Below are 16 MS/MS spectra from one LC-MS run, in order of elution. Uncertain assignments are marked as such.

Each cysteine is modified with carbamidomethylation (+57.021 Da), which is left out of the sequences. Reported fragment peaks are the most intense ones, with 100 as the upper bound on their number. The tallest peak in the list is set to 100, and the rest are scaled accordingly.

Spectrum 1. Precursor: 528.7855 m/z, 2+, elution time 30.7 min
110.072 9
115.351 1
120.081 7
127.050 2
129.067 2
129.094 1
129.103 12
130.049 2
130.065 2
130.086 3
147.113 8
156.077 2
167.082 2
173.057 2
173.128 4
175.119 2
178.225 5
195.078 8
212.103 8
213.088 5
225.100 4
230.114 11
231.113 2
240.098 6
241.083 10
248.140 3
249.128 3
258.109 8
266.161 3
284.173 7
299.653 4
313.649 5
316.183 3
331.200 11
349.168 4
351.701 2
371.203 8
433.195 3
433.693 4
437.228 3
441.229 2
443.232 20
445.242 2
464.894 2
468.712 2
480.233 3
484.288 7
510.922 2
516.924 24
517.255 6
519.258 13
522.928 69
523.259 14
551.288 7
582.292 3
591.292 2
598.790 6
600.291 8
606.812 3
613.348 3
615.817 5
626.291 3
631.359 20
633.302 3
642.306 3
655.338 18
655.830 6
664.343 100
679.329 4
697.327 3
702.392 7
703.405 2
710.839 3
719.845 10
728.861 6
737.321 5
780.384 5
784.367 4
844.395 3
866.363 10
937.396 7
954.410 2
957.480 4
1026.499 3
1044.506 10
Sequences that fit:
- KFTQGYPSK via the M+1 peak (prob. 50%)
Precursor neutral mass: 1055.556 Da (M+1 peak)
Explained peaks:
* 120.081 = imm. F
* 129.103 = y1-H2O
* 130.086 = y1-NH3
* 147.113 = y1
* 331.200 = y3
* 551.288 = y5
* 679.329 = y6
* 780.384 = y7

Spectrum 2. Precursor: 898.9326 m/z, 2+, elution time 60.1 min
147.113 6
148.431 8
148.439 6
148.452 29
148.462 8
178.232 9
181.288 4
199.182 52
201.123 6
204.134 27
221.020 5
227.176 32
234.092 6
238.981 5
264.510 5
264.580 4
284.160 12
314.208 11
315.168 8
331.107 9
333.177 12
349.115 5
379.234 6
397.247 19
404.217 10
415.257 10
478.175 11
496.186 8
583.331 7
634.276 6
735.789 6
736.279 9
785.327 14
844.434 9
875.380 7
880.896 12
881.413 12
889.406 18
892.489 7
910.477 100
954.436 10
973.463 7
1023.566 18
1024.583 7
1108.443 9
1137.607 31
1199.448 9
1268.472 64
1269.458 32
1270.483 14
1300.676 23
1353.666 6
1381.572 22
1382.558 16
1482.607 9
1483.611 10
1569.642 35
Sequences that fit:
- CTSFYNLPTEHASLR via the M+1 peak (prob. 90%)
Elemental formula: C78H118N22O25S; Calculated mass: 1794.8359 Da; Matched intensity: 27%; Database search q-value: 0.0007; Precursor neutral mass: 1795.851 Da (M+1 peak)
Explained peaks:
* 234.092 = a2
* 331.107 = b3-H2O
* 349.115 = b3
* 478.175 = b4-H2O
* 496.186 = b4
* 583.331 = y5
* 889.406 = precursor-H2O(2+)
* 910.477 = y8
* 1023.566 = y9
* 1137.607 = y10
* 1300.676 = y11

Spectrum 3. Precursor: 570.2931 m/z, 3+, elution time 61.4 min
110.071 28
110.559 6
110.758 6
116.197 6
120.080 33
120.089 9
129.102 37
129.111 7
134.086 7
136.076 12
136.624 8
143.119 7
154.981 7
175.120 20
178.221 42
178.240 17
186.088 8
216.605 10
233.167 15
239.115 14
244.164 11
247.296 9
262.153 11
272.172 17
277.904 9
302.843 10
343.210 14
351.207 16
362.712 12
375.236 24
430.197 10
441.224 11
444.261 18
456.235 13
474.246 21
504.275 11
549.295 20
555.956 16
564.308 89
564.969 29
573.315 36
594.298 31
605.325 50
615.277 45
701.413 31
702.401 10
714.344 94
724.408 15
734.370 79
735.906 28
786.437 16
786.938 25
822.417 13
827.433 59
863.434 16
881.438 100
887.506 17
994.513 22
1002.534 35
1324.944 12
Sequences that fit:
- KN(+0.98)GEGQVLFETEISR via the M+1 peak (prob. 90%)
Elemental formula: C73H118N20O27; Calculated mass: 1706.8475 Da; Matched intensity: 42%; Precursor neutral mass: 1707.857 Da (M+1 peak)
Explained peaks:
* 120.080 = imm. F
* 175.120 = y1
* 186.088 = internal-GQ
* 262.153 = y2
* 375.236 = y3
* 430.197 = b4
* 441.224 = y7(2+)
* 504.275 = y4
* 605.325 = y5
* 615.277 = b6
* 714.344 = b7
* 734.370 = y6
* 827.433 = b8
* 863.434 = y7-H2O
* 881.438 = y7
* 994.513 = y8

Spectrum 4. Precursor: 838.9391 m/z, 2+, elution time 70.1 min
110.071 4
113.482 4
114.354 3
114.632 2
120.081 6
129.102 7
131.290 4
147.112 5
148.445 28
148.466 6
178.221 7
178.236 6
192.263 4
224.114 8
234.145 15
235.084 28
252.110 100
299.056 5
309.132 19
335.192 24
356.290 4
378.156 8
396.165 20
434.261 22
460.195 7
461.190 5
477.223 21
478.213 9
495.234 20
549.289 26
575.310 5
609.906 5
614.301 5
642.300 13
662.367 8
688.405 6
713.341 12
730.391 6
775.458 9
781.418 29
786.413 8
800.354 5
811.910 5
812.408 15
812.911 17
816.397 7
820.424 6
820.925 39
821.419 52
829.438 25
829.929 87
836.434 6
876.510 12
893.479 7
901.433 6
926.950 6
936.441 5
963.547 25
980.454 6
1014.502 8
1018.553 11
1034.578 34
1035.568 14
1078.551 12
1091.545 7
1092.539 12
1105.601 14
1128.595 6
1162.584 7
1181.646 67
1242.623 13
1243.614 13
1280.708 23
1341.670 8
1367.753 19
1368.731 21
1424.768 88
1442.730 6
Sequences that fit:
- NHGSVFASTIIDVTSK via the M+1 peak (prob. 99%)
Elemental formula: C73H118N20O25; Calculated mass: 1674.8577 Da; Matched intensity: 67%; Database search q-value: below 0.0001; Precursor neutral mass: 1675.864 Da (M+1 peak)
Explained peaks:
* 110.071 = imm. H
* 120.081 = imm. F
* 129.102 = y1-H2O
* 147.112 = y1
* 224.114 = a2
* 234.145 = y2
* 235.084 = b2-NH3
* 252.110 = b2
* 309.132 = b3
* 335.192 = y3
* 378.156 = b4-H2O
* 396.165 = b4
* 434.261 = y4
* 477.223 = b5-H2O
* 478.213 = b5-NH3
* 495.234 = b5
* 549.289 = y5
* 642.300 = b6
* 662.367 = y6
* 713.341 = b7
* 775.458 = y7
* 781.418 = y15(2+)
* 800.354 = b8
* 829.438 = precursor-H2O(2+)
* 829.929 = precursor-NH3(2+)
* 876.510 = y8
* 901.433 = b9
* 963.547 = y9
* 1014.502 = b10
* 1034.578 = y10
* 1181.646 = y11
* 1242.623 = b12
* 1280.708 = y12
* 1341.670 = b13
* 1367.753 = y13
* 1424.768 = y14
* 1442.730 = b14

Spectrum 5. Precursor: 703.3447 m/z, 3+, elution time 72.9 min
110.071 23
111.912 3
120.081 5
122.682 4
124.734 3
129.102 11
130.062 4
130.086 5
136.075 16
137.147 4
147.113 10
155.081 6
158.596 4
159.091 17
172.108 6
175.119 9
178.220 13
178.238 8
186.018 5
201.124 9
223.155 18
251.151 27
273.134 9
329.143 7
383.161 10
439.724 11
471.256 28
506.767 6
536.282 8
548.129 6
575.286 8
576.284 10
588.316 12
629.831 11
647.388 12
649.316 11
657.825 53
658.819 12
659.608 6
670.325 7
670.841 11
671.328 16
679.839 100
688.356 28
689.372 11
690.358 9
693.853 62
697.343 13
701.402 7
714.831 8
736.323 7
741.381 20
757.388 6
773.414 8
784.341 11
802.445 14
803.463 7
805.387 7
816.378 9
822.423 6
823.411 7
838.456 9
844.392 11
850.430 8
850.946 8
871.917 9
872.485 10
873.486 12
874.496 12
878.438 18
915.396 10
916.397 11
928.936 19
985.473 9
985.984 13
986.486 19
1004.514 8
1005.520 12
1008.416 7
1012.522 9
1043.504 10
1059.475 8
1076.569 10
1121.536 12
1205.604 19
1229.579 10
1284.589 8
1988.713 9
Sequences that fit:
- HLDGITWYGWHGSSYSLK via the M+1 peak (prob. 99%)
Elemental formula: C99H135N25O27; Calculated mass: 2105.9959 Da; Matched intensity: 28%; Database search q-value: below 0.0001; Precursor neutral mass: 2107.012 Da (M+1 peak)
Explained peaks:
* 110.071 = imm. H
* 129.102 = y1-H2O
* 130.086 = y1-NH3
* 136.075 = imm. Y
* 147.113 = y1
* 159.091 = imm. W
* 223.155 = a2
* 251.151 = b2
* 439.724 = y8(2+)
* 536.282 = b5
* 697.343 = precursor-NH3(3+)
* 741.381 = y7
* 805.387 = b7-H2O
* 823.411 = b7
* 878.438 = y8
* 915.396 = b16-H2O(2+)
* 928.936 = y16(2+)
* 985.473 = y17(2+)
* 986.486 = b8
* 1043.504 = b9
* 1121.536 = y10
* 1229.579 = b10
* 1284.589 = y11

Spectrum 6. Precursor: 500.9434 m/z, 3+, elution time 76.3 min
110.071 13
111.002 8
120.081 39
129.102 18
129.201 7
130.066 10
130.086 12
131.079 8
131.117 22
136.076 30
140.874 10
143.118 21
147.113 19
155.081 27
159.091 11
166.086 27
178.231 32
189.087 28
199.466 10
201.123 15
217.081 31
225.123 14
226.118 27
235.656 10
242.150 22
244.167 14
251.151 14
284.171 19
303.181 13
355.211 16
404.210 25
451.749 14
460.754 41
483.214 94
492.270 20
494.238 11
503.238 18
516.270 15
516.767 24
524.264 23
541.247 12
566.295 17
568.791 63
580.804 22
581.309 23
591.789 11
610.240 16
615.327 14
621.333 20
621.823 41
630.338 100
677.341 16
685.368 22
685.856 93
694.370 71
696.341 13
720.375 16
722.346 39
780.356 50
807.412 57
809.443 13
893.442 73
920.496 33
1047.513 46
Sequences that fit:
- LQVLGEGLLAPQPK with a calcium ion in place of two protons (+37.947 Da) (unlocalised) (prob. 40%)
Precursor neutral mass: 1499.808 Da
Explained peaks:
* 129.102 = y1-H2O
* 130.086 = y1-NH3
* 147.113 = y1
* 225.123 = b2-NH3
* 242.150 = b2
* 244.167 = y2
* 524.264 = y10(2+)
* 580.804 = y11(2+)
* 581.309 = y11(2+) isotope
* 621.333 = y12-H2O(2+)
* 621.823 = y12-NH3(2+)
* 630.338 = y12(2+)
* 685.368 = y13-H2O(2+)
* 685.856 = y13-NH3(2+)
* 694.370 = y13(2+)
* 1047.513 = y10

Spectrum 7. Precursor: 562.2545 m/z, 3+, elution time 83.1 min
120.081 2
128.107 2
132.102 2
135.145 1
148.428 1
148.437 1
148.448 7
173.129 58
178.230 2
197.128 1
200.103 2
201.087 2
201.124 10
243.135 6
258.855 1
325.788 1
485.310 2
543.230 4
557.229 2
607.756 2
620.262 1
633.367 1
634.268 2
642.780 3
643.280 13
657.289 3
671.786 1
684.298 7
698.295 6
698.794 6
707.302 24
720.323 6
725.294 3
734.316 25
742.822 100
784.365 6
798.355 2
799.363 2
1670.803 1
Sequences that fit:
- NSYVAGQYDDTASYK via the M+3 peak (prob. 60%)
Precursor neutral mass: 1683.742 Da (M+3 peak)
Explained peaks:
* 720.323 = b7
* 799.363 = y7

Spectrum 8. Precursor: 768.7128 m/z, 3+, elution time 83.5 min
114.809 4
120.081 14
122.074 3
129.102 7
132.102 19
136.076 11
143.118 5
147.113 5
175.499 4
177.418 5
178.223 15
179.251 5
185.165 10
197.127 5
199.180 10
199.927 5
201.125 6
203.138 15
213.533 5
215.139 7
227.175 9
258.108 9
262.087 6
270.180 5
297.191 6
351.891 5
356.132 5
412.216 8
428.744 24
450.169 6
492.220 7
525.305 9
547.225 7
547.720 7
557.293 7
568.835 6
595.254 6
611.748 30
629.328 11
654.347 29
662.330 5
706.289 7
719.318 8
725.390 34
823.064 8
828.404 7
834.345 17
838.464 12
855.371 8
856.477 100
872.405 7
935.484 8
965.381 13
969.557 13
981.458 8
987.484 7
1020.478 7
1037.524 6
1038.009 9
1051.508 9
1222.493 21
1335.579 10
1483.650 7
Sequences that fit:
- STTCQQQMQELLPAKDIEAL (prob. 90%)
Elemental formula: C96H162N26O35S2; Calculated mass: 2303.1137 Da; Matched intensity: 45%; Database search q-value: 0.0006; Precursor neutral mass: 2303.117 Da; Termini: one end was not made by the enzyme
Explained peaks:
* 132.102 = y1
* 203.138 = y2
* 297.191 = internal-PAK
* 428.744 = y8(2+)
* 450.169 = b4
* 525.305 = internal-PAKDI
* 654.347 = internal-PAKDIE
* 706.289 = b6
* 834.345 = b7
* 838.464 = y8-H2O
* 856.477 = y8
* 965.381 = b8
* 969.557 = y9
* 1051.508 = b18(2+)
* 1222.493 = b10
* 1335.579 = b11

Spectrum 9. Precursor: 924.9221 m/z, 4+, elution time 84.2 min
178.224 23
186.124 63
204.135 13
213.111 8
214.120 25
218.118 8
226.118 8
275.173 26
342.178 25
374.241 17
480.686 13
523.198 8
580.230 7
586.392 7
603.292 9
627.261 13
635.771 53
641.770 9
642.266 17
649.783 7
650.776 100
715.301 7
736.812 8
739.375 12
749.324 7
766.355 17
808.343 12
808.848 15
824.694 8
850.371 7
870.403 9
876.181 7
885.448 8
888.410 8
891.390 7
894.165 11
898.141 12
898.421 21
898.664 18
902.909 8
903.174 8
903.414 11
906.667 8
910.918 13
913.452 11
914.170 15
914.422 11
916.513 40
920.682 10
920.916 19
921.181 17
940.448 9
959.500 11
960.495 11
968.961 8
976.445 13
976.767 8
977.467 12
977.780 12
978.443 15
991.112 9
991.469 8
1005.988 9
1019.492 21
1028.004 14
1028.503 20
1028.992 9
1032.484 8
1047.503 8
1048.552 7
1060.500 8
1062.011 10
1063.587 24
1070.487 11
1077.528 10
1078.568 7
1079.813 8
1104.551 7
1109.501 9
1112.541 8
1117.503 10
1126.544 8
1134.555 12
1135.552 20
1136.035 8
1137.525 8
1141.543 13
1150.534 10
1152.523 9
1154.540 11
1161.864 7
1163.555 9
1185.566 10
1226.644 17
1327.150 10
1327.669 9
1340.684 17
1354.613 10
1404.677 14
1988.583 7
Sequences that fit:
- NVQFNYPQPSVTDVTQNSFHNYFGGSEIVVAGK, carrying an iron(III) ion in place of three protons (+52.911 Da) at an undetermined site (prob. 90%)
Precursor neutral mass: 3695.659 Da
Explained peaks:
* 186.124 = a2
* 204.135 = y2
* 214.120 = b2
* 275.173 = y3
* 342.178 = b3
* 374.241 = y4
* 586.392 = y6
* 603.292 = b5
* 739.375 = y14(2+)
* 749.324 = b6-NH3
* 766.355 = b6
* 913.452 = y17(2+)
* 916.513 = y10
* 968.961 = y18-NH3(2+)
* 977.780 = y27(3+)
* 991.469 = b8
* 1019.492 = y19-NH3(2+)
* 1028.004 = y19(2+)
* 1028.503 = y19(2+) isotope
* 1063.587 = y11
* 1077.528 = y20(2+)
* 1161.864 = y31(3+)
* 1226.644 = y12
* 1340.684 = y13

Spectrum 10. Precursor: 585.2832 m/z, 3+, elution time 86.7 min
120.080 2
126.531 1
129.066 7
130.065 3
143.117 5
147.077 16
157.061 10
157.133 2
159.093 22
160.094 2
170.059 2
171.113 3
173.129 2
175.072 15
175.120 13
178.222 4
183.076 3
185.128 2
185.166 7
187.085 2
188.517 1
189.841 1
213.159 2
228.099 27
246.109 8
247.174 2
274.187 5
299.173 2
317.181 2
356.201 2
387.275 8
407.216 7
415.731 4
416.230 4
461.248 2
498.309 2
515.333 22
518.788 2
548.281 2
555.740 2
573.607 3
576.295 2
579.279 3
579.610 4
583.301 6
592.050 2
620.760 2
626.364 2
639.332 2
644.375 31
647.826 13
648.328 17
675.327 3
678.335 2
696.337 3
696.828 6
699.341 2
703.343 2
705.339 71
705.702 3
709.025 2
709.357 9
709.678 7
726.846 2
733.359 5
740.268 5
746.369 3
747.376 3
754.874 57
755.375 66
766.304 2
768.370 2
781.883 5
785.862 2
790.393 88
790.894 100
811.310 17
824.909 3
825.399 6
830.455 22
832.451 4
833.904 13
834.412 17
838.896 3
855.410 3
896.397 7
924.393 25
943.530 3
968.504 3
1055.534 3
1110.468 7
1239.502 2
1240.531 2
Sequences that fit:
- SSAVDEEALWEQLVR with a sodium ion in place of a proton (+21.982 Da); the site is not settled (prob. 90%)
Precursor neutral mass: 1752.828 Da
Explained peaks:
* 143.117 = internal-AV-CO
* 147.077 = a2
* 157.061 = b2-H2O
* 157.133 = internal-AL-CO
* 159.093 = imm. W
* 160.094 = imm. W isotope
* 171.113 = internal-AV
* 175.072 = b2
* 175.120 = y1
* 185.128 = internal-AL
* 185.166 = internal-LV-CO
* 213.159 = internal-LV
* 228.099 = b3-H2O
* 246.109 = b3
* 274.187 = y2
* 387.275 = y3
* 407.216 = y6-NH3(2+)
* 415.731 = y6(2+)
* 498.309 = y4-NH3
* 515.333 = y4
* 579.279 = precursor-H2O(3+)
* 579.610 = precursor-NH3(3+)
* 583.301 = y9(2+)
* 626.364 = y5-H2O
* 644.375 = y5
* 647.826 = y10(2+)
* 648.328 = y10(2+) isotope
* 696.337 = y11-H2O(2+)
* 696.828 = y11-NH3(2+)
* 705.339 = y11(2+)
* 740.268 = b7
* 746.369 = y12-NH3(2+)
* 754.874 = y12(2+)
* 755.375 = y12(2+) isotope
* 781.883 = y13-NH3(2+)
* 790.393 = y13(2+)
* 790.894 = y13(2+) isotope
* 811.310 = b8
* 824.909 = y14-H2O(2+)
* 825.399 = y14-NH3(2+)
* 830.455 = y6
* 833.904 = y14(2+)
* 834.412 = y14(2+) isotope
* 896.397 = a9
* 924.393 = b9
* 943.530 = y7
* 1110.468 = b10
* 1239.502 = b11

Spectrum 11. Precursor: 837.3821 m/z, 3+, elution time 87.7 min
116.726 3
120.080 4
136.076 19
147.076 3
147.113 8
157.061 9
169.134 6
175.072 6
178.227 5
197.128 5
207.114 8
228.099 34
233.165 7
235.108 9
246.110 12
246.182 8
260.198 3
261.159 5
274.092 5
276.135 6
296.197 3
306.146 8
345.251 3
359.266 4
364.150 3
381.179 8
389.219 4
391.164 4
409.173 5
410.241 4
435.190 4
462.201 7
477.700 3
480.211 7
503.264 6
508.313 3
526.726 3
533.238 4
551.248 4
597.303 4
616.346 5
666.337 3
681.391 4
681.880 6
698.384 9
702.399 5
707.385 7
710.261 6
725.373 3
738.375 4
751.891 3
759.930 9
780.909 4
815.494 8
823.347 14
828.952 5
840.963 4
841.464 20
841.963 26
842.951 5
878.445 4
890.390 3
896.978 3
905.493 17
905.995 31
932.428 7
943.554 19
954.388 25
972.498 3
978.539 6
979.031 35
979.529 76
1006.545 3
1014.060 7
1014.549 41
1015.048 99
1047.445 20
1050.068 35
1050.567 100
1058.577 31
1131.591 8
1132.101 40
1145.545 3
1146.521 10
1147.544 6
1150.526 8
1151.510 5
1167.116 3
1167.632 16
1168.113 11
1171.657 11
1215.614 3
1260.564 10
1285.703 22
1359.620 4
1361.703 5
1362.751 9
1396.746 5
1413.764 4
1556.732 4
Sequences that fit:
- HM(+15.99)DFYIMPVVNVDGYDYTWK via the M+1 peak (prob. 90%)
Elemental formula: C117H161N25O33S2; Calculated mass: 2508.1130 Da; Matched intensity: 13%; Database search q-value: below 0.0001; Precursor neutral mass: 2509.124 Da (M+1 peak)
Explained peaks:
* 120.080 = imm. F
* 136.076 = imm. Y
* 147.113 = y1
* 477.700 = b7(2+)
* 597.303 = y4
* 710.261 = b5
* 823.347 = b6
* 890.390 = b15-H2O(2+)
* 932.428 = y7
* 954.388 = b7
* 1047.445 = y8
* 1146.521 = y9
* 1150.526 = b9
* 1260.564 = y10
* 1359.620 = y11

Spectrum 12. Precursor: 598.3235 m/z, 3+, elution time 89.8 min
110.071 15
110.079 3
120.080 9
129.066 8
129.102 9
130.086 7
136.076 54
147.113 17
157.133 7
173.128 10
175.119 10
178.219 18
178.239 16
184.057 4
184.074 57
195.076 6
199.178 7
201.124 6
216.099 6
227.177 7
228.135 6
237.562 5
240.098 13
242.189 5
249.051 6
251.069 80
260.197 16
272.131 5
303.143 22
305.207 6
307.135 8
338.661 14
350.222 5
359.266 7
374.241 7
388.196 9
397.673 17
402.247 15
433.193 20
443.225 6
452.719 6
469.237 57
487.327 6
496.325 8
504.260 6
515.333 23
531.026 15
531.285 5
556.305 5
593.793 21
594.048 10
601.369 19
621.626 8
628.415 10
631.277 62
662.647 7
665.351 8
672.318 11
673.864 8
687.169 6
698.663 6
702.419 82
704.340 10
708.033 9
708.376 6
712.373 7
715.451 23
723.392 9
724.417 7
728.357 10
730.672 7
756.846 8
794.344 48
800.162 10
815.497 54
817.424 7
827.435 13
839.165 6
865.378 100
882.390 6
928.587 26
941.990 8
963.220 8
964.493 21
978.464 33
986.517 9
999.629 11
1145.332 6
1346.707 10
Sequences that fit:
- M(+15.99)VETT(-18.01)AYALLTNLNLK (prob. 30%)
- M(+15.99)VET(-18.01)TAYALLTNLNLK (prob. 30%)
- M(+15.99)VE(-18.01)TTAYALLTNLNLK (prob. 25%)
The fragments leave the site open.
Precursor neutral mass: 1791.949 Da
Explained peaks, taking the likeliest candidate:
* 129.102 = y1-H2O
* 130.086 = y1-NH3
* 136.076 = imm. Y
* 147.113 = y1
* 242.189 = y2-H2O
* 260.197 = y2
* 374.241 = y3
* 443.225 = internal-TNLN
* 487.327 = y4
* 601.369 = y5
* 631.277 = b6
* 702.419 = y6
* 794.344 = b7
* 815.497 = y7
* 865.378 = b8
* 928.587 = y8
* 978.464 = b9
* 999.629 = y9

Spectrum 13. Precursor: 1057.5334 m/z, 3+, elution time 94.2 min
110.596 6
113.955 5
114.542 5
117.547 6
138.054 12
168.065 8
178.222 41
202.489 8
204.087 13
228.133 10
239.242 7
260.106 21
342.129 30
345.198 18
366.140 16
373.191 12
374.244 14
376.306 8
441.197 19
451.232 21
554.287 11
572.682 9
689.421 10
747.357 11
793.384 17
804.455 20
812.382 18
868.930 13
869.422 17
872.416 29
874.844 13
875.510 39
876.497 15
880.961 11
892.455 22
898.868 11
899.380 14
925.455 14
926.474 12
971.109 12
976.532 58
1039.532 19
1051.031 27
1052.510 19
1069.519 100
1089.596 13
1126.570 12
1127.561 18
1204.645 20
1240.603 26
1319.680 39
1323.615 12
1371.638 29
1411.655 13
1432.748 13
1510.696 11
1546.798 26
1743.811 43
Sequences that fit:
- KEPVGNDESIPEDVLNLDDLTADTLTNLK via the M+2 peak (prob. 65%)
- KEPVGNDESIPEDVLN(+0.98)LDDLTADTLTNLK via the M+1 peak (prob. 15%)
- KEPVGN(+0.98)DESIPEDVLNLDDLTADTLTNLK via the M+1 peak (prob. 10%)
Deamidation and a 13C precursor both add about 1 Da.
Precursor neutral mass: 3169.578 Da (M+2 peak)
Explained peaks, taking the likeliest candidate:
* 342.129 = internal-PED
* 374.244 = y3
* 441.197 = internal-PEDV
* 554.287 = internal-PEDVL
* 689.421 = y6
* 804.455 = y7
* 868.930 = b16(2+)
* 925.455 = b17(2+)
* 976.532 = y9
* 1052.510 = b10-NH3
* 1069.519 = b10
* 1089.596 = y10
* 1204.645 = y11
* 1240.603 = b23(2+)
* 1319.680 = y12
* 1432.748 = y13
* 1546.798 = y14

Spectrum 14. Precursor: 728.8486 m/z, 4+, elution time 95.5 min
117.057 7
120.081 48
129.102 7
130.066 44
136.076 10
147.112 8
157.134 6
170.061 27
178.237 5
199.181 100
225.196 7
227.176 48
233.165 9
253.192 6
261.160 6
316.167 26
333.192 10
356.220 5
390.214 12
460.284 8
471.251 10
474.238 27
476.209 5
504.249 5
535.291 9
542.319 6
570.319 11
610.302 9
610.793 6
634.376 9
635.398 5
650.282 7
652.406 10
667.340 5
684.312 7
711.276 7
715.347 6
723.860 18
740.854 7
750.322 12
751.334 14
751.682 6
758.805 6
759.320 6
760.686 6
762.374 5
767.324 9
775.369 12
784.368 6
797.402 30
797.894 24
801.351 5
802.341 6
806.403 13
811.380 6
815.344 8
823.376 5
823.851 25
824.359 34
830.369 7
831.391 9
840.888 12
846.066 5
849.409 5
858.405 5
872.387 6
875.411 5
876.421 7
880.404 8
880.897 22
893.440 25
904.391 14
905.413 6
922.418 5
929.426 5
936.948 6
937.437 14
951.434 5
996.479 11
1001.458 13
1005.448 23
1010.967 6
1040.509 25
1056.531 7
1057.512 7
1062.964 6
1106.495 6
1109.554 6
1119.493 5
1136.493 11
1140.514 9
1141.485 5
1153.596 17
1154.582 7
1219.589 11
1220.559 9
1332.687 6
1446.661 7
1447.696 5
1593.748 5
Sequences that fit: no reliable match
Precursor neutral mass: 2911.365 Da

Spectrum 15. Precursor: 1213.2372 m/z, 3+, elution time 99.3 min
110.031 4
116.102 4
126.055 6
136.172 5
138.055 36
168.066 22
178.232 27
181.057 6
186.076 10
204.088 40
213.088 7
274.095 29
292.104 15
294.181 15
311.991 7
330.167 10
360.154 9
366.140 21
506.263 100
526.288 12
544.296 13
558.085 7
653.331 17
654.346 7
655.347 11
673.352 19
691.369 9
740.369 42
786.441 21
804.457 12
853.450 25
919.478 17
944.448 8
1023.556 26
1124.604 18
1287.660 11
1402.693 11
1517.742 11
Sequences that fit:
- ETVLTFIDPEGSEVDMVEENDYTGIISFPDFK via the M+1 peak (prob. 85%)
Elemental formula: C163H242N34O58S; Calculated mass: 3635.6753 Da; Matched intensity: 61%; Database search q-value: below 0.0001; Precursor neutral mass: 3636.690 Da (M+1 peak)
Explained peaks:
* 213.088 = b2-H2O
* 294.181 = y2
* 330.167 = b3
* 360.154 = internal-FPD
* 506.263 = y4
* 526.288 = b5-H2O
* 544.296 = b5
* 653.331 = y5
* 673.352 = b6-H2O
* 691.369 = b6
* 740.369 = y6
* 786.441 = b7-H2O
* 804.457 = b7
* 853.450 = y7
* 919.478 = b8
* 1023.556 = y9
* 1124.604 = y10
* 1287.660 = y11
* 1402.693 = y12
* 1517.742 = b14

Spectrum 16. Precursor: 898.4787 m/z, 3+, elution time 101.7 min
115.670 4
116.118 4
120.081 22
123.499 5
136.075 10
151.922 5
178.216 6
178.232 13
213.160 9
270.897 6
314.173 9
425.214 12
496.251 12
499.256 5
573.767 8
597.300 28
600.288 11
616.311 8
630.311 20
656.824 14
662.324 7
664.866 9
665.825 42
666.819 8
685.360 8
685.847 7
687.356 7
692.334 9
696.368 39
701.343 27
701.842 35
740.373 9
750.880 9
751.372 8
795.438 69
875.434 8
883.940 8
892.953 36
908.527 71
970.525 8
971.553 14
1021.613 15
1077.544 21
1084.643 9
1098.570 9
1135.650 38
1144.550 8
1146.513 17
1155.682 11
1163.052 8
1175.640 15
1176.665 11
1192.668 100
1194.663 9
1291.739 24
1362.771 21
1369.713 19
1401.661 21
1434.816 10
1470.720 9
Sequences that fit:
- GSGDRPAVDGSFLAAVGNLIVVTASYR via the M+1 peak (prob. 99%)
Elemental formula: C118H190N34O38; Calculated mass: 2691.3980 Da; Matched intensity: 72%; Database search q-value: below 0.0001; Precursor neutral mass: 2692.414 Da (M+1 peak)
Explained peaks:
* 120.081 = imm. F
* 136.075 = imm. Y
* 213.160 = internal-IV
* 425.214 = y3
* 496.251 = y4
* 573.767 = b12(2+)
* 597.300 = y5
* 630.311 = b13(2+)
* 656.824 = b14-H2O(2+)
* 665.825 = b14(2+)
* 692.334 = b15-H2O(2+)
* 696.368 = y6
* 701.343 = b15(2+)
* 701.842 = b15(2+) isotope
* 740.373 = b8
* 750.880 = b16(2+)
* 795.438 = y7
* 883.940 = b19-H2O(2+)
* 892.953 = b19(2+)
* 908.527 = y8
* 1021.613 = y9
* 1135.650 = y10
* 1146.513 = b12
* 1175.640 = y11-NH3
* 1192.668 = y11
* 1291.739 = y12
* 1362.771 = y13
* 1401.661 = b15

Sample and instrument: Enzyme: trypsin. MS/MS on Orbitrap Fusion Lumos, fragmentation by HCD.